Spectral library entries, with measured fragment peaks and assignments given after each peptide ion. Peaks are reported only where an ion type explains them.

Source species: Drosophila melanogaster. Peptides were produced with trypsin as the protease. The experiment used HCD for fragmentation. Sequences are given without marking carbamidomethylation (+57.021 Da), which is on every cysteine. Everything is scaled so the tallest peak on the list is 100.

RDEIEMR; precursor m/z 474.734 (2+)
306.161[100] y2, 643.308[81] b5, 175.120[58] y1, 466.220[32] p-NH3²⁺, 615.313[26] a5,
792.359[21] y6, 112.088[19] imm R-NH3, 158.093[19] y1-NH3, 626.282[15] b5-NH3, 677.332[15] y5,
104.054[14] imm M, 401.180[13] b3, 548.290[13] y4, 514.266[12] b4, 774.348[12] b6,
289.134[11] y2-NH3, 272.136[11] b2, 746.353[9] a6, 102.056[8] imm E, 157.109[8] y1-H2O
P(correct): 99%

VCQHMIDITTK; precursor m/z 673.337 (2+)
129.103[100] y1-H2O, 147.113[62] y1, 130.087[32] y1-NH3, 958.510[28] y8, 821.448[24] y7,
260.107[23] b2, 110.072[22] imm H, 248.162[21] y2, 884.376[18] b7, 577.322[18] y5,
462.295[17] y4, 101.072[15] imm Q, 690.408[15] y6, 769.352[13] b6, 497.230[11] a4,
349.210[11] y3, 525.226[11] b4, 997.462[10] b8, 656.266[10] b5, 104.054[9] imm M,
940.500[9] y8-H2O, 623.799[9] y10²⁺
P(correct): 99%

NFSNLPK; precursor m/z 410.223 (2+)
120.082[100] imm F, 244.167[17] y2, 244.109[12] b2-H2O, 129.103[11] y1-H2O, 558.328[9] y5,
234.125[8] a2, 147.114[6] y1, 130.087[3] y1-NH3, 471.295[3] y4, 226.156[3] y2-H2O,
202.083[2] int. SN, 705.398[2] y6, 454.268[2] y4-NH3, 245.093[2] b2-NH3, 357.251[2] y3
P(correct): 99%

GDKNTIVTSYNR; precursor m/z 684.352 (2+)
739.377[100] y6, 953.510[72] y8, 640.308[59] y5, 1067.553[56] y9, 852.461[53] y7,
283.141[23] b3-H2O, 415.195[22] b4, 539.259[17] y4, 201.124[16] int. VT, 398.167[13] b4-NH3,
1050.531[13] y9-NH3, 175.120[11] y1, 629.328[11] b6, 611.318[11] b6-H2O, 1049.543[10] y9-H2O,
516.243[9] b5, 301.152[8] b3, 397.184[7] b4-H2O, 612.305[7] b6-NH3, 675.347[6] p-H2O²⁺,
812.421[6] b8-NH3, 728.398[6] b7, 498.231[6] b5-H2O, 935.499[5] y8-H2O, 243.147[5] int. KN,
598.330[5] y10²⁺, 216.099[5] int. NT, 173.056[5] b2
P(correct): 99%

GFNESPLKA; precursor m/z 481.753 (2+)
177.103[100] a2, 120.082[72] imm F, 758.408[37] y7, 218.151[30] y2, 428.288[30] y4,
515.321[24] y5, 205.098[18] b2, 339.240[16] int. PLK, 244.094[10] int. NE, 644.365[9] y6,
741.382[9] y7-NH3, 211.145[7] int. PL, 183.150[6] int. PL-CO, 331.127[5] int. NES, 426.272[5] int. SPLK,
226.083[5] int. NE-H2O, 242.187[5] int. LK, 298.176[5] int. SPL, 626.353[4] y6-H2O, 201.124[4] y2-NH3,
319.141[3] b3, 331.236[3] y3, 313.115[3] int. NES-H2O, 216.099[3] int. NE-CO, 185.093[3] int. SP,
740.397[2] y7-H2O, 200.140[2] y2-H2O, 497.310[2] y5-H2O, 262.120[2] int. FN, 428.179[2] int. NESP,
280.167[2] int. SPL-H2O, 157.098[2] int. SP-CO
P(correct): 99%